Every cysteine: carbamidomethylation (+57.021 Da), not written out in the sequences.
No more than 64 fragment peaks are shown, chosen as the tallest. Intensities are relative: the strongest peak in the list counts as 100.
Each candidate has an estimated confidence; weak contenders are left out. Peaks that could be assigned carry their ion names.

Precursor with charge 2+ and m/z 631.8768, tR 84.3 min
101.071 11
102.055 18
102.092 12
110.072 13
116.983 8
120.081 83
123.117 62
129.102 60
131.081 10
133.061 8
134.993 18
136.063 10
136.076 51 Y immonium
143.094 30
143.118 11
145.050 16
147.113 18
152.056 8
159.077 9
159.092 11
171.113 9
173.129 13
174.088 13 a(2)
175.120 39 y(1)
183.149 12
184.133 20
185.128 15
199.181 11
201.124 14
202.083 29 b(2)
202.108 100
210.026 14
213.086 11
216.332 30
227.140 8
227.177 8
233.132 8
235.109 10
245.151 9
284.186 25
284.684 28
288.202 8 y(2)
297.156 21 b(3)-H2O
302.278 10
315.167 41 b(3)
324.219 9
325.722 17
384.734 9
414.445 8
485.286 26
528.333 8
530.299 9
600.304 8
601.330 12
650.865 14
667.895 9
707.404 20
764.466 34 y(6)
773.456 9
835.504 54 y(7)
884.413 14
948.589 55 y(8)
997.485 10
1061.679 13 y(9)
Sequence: NSILASLYLIR (confident)
Modifications: none
Calculated monoisotopic mass: 1261.7394 Da
Precursor mass error: -0.3 ppm
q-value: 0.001
Protein: TOG domain-containing protein (Esi_0029_0108, D7FVD2)
Residues: 1724-1734
Species: Ectocarpus siliculosus
Precursor neutral mass: 1261.739 Da

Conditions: The biological material was derived from Ectocarpus siliculosus. Digestion protease: trypsin. Spectra from Q Exactive HF-X, fragmentation method HCD.